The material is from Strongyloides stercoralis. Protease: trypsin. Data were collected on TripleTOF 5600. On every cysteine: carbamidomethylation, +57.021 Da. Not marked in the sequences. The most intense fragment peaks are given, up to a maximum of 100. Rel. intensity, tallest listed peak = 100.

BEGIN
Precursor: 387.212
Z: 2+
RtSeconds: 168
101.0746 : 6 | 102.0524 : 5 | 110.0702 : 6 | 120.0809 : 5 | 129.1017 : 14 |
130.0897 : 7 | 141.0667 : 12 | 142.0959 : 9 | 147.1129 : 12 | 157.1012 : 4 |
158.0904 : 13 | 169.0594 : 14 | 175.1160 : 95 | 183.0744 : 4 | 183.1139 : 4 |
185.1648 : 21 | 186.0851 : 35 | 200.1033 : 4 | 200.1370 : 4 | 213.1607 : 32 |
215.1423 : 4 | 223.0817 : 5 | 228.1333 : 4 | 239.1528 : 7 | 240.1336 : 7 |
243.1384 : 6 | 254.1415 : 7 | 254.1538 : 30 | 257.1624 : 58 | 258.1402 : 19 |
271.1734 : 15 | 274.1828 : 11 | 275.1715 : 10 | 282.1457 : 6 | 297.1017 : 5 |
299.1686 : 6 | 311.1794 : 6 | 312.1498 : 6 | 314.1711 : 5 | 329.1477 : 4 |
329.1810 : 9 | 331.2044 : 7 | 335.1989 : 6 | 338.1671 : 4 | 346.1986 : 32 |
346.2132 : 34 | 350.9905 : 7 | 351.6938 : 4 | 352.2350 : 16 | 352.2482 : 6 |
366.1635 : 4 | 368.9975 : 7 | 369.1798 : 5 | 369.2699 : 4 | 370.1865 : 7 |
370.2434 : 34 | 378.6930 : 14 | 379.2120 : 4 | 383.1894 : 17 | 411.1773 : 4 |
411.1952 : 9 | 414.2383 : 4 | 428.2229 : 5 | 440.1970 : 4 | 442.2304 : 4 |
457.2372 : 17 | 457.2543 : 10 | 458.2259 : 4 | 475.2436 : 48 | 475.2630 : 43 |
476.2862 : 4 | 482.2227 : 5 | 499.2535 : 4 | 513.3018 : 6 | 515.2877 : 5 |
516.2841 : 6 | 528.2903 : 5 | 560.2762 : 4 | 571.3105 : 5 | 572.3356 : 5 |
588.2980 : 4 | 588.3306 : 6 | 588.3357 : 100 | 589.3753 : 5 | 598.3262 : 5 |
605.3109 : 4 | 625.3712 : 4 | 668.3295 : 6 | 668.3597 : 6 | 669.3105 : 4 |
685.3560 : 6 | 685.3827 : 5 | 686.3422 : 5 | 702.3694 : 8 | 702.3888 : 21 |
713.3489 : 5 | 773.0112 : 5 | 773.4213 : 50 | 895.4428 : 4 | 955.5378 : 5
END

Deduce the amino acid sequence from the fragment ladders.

The precursor m/z of 387.212 at charge 2+ translates to a neutral mass of 772.409 Da.

y series | from C-terminus | start H2O + H+ (19.018):
y1 147.1129: +128.0951 = K
y2 275.1715: +128.0586 = Q
y3 346.2132: +71.0417 = A
y4 475.2436: +129.0304 = E
y5 588.3357: +113.0921 = L/I
y6 702.3694: +114.0337 = N
From the end of the y ladder to the whole peptide (MH+): 71.05 = A

b series from the N-terminal end, starting value H+ (1.007):
b2 186.0851: +185.0778 = possibly A + N, or G + Q (order not shown)
b3 299.1686: +113.0835 = L/I
b5 499.2535: +200.0849 = possibly A + E (order not shown)
What remains between the final b ion and the whole peptide (MH+, less water)? 256.15 = possibly K + Q (order not shown)

Result: ANIEAQK, 772.408 Da (calculated). The masses do not tell L from I, so that choice is not read from the ladders.

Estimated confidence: confident
What each peak is: 147.1129 [y1+], 275.1715 [y2+], 346.2132 [y3+], 475.2436 [y4+], 588.3357 [y5+], 702.3694 [y6+], 351.6938 [y6++], 186.0851 [b2+], 299.1686 [b3+], 499.2535 [b5+], 129.1017 [y1-H2O+], 257.1624 [y2-H2O+], 258.1402 [y2-NH3+], 329.1810 [y3-NH3+], 457.2372 [y4-H2O+], 458.2259 [y4-NH3+], 571.3105 [y5-NH3+], 685.3560 [y6-NH3+], 169.0594 [b2-NH3+], 282.1457 [b3-NH3+], 411.1952 [b4-NH3+], 482.2227 [b5-NH3+], 158.0904 [a2+], 271.1734 [a3+], 378.6930 [prec-NH3++], 314.1711 [int(IEA)], 329.1477 [int(EAQ)], 442.2304 [int(IEAQ)]